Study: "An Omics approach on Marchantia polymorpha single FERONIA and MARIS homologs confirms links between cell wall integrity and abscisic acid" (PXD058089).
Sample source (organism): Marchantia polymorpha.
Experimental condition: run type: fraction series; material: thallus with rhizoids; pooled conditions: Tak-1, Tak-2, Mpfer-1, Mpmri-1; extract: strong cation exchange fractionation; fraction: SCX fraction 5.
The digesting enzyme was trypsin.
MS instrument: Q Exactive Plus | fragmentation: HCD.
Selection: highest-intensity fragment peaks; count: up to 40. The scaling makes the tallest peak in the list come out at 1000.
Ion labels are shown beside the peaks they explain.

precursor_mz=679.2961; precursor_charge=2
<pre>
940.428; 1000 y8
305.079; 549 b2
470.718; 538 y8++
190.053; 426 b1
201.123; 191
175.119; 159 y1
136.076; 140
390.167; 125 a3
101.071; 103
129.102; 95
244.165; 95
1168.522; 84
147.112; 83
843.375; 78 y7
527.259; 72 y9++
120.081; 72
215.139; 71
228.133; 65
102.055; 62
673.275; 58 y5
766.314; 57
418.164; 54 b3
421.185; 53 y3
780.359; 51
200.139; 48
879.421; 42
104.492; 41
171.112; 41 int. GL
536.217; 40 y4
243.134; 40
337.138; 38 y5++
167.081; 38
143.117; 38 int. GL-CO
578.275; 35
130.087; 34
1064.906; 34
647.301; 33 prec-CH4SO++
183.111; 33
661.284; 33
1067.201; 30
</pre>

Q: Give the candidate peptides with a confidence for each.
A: [Acetyl]-M[Oxidation]DIPGLHDMDR
Posterior probability: 0.99

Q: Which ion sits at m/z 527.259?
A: The signal at m/z 527.259 corresponds to y9++, namely the last 9 residues (IPGLHDMDR), charge 2+.

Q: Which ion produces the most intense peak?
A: m/z 940.428 represents y8, namely the last 8 residues (PGLHDMDR), charge 1+.